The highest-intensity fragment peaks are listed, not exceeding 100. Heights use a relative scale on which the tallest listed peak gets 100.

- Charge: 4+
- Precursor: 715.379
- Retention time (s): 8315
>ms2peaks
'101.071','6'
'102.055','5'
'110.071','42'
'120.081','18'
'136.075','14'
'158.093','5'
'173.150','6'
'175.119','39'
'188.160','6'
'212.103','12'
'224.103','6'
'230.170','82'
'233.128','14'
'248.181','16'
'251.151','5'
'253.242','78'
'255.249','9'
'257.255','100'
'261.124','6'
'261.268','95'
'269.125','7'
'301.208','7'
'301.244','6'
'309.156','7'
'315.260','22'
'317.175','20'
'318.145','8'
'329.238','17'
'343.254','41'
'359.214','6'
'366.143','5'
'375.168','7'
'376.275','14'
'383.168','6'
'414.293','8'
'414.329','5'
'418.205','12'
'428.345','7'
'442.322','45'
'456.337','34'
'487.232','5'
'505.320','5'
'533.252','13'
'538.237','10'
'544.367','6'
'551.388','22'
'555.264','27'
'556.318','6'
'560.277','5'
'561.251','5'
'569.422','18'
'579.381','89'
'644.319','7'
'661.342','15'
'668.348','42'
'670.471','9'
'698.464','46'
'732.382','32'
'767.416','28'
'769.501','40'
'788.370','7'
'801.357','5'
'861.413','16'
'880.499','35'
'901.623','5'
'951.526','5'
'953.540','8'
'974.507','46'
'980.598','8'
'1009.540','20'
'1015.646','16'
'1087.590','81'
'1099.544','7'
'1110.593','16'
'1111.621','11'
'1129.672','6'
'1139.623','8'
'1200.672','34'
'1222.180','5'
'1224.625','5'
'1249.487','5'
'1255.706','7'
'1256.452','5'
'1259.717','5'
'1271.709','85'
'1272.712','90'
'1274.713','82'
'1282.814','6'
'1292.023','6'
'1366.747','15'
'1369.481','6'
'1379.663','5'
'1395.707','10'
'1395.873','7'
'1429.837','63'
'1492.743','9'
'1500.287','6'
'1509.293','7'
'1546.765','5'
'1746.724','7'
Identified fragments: 175.119 y1 +R, 418.205 y3 +QD, 555.264 y4 +H, 668.348 y5 +L, 767.416 y6 +V, 880.499 y7 +L, 1009.540 y8 +E, 1110.593 y9 +T, 1224.625 y10 +N, 1395.707 y12 +GN, 1492.743 y13 +P, 329.238 b1 +(tmt)-V, 442.322 b2 +I, 579.381 b3 +H, 953.540 b7, 1139.623 b8 +W, 1366.747 b10 +LN, 158.093 y1-17, 538.237 y4-17, 301.244 a1, 414.329 a2, 551.388 a3, 1111.621 a8, 269.125 NPG internal, 318.145 PYG internal, 375.168 PYGG internal, 383.168 NPGN internal, 101.071 Imm-Q, 102.055 Imm-E, 110.071 Imm-H, 136.075 Imm-Y, 230.170 whole tag
Shortlist:
1. (tmt)-VIHPYGGWLNPGNNTELVLHQDR (prob. 0.99)
PTMs: a TMT 6/10/11-plex tag on the N-terminus | Intensity explained: 32% | Bond coverage: 16 of 22 | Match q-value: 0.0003 | Order not fixed by the main ion series: P4-G7, L9-N10, G12-N13, Q21-D22

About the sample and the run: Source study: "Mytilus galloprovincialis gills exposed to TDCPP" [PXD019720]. The sample under study is from Mytilus galloprovincialis. The sample: run type: fraction series; material: gills; mixed conditions: control, solvent control (acetone) and TDCPP 10 µg/L at 7 and 28 days; extract: high pH reversed-phase peptide fraction; fraction: fraction 6. Enzyme used for proteolysis: trypsin. Data were collected on LTQ Orbitrap Elite.